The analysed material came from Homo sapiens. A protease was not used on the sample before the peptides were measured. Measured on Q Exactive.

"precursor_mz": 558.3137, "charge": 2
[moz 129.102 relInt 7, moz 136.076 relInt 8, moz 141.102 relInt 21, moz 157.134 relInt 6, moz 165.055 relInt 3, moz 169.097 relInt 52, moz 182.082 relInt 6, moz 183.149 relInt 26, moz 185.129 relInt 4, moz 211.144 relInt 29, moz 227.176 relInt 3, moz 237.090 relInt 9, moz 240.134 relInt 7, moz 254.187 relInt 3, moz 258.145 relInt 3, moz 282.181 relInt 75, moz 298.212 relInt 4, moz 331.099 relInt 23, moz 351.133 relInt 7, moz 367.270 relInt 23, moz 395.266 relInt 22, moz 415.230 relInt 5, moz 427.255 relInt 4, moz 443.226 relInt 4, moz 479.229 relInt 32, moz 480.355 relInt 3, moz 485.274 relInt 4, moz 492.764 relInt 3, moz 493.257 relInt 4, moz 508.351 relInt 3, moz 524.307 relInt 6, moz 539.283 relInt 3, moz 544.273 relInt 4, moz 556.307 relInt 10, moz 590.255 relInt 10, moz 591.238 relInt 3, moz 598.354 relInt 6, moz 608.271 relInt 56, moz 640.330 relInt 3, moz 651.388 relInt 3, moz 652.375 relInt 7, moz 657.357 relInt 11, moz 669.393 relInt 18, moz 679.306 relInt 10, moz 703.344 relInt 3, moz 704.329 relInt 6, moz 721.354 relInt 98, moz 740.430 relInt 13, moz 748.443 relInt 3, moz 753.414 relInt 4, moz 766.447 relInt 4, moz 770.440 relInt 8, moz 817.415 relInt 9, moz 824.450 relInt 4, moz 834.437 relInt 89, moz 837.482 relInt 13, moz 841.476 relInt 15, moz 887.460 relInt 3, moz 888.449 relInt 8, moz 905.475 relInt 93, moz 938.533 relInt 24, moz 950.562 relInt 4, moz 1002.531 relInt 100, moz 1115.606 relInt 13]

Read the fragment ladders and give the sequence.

The precursor at m/z 558.3137, charge 2+, has a neutral mass of 1114.613 Da.

y series, C-terminal end first, starting from the mass of water plus a proton (19.018):
y2 237.090: +218.072 = a gap, perhaps A + M(+15.99), or M + S
y3 351.133: +114.043 = N
y4 479.229: +128.096 = K
y5 608.271: +129.042 = E
y6 721.354: +113.083 = L/I
y7 834.437: +113.083 = L/I
y8 905.475: +71.038 = A
y9 1002.531: +97.056 = P
Subtracting the last y ion from MH+: 113.09 = L/I

b series | from N-terminus | start H+ (1.007):
b2 211.144: +210.137 = a gap, perhaps L/I + P
b3 282.181: +71.037 = A
b4 395.266: +113.085 = L/I
b5 508.351: +113.085 = L/I
b ion 950.562: +442.211 = an unassigned stretch
MH+ less water exceeds the last b ion by 147.05, corresponding to M(+15.99)

Given the precursor mass, the b ion at 950.562 and the y ion at 237.090 break bonds that are 71.02 apart: A

The matching peptide is LPALLEKNAM[Oxidation]; 1114.606 Da is its calculated mass. The ladders do not distinguish L from I.

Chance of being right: 99%
Matched peaks: 141.102 (int(PA-CO)), 157.134 (int(AL-CO)), 169.097 (int(PA)), 183.149 (a2), 185.129 (int(AL)), 211.144 (b2), 227.176 (int(LL)), 237.090 (y2), 240.134 (int(EK-H2O)), 254.187 (a3), 258.145 (int(EK)), 282.181 (b3), 298.212 (int(ALL)), 351.133 (y3), 367.270 (a4), 395.266 (b4), 415.230 (y4-CH4SO), 427.255 (int(ALLE)), 443.226 (int(EKNA)), 479.229 (y4), 480.355 (a5), 485.274 (int(LEKN)), 492.764 (y9-H2O²⁺), 493.257 (y9-NH3²⁺), 508.351 (b5), 524.307 (int(PALLE)), 544.273 (y5-CH4SO), 590.255 (y5-H2O), 608.271 (y5), 657.357 (y6-CH4SO), 703.344 (y6-H2O), 704.329 (y6-NH3), 721.354 (y6), 770.440 (y7-CH4SO), 817.415 (y7-NH3), 834.437 (y7), 841.476 (y8-CH4SO), 887.460 (y8-H2O), 888.449 (y8-NH3), 905.475 (y8), 938.533 (y9-CH4SO), 950.562 (b9), 1002.531 (y9), 1115.606 (precursor)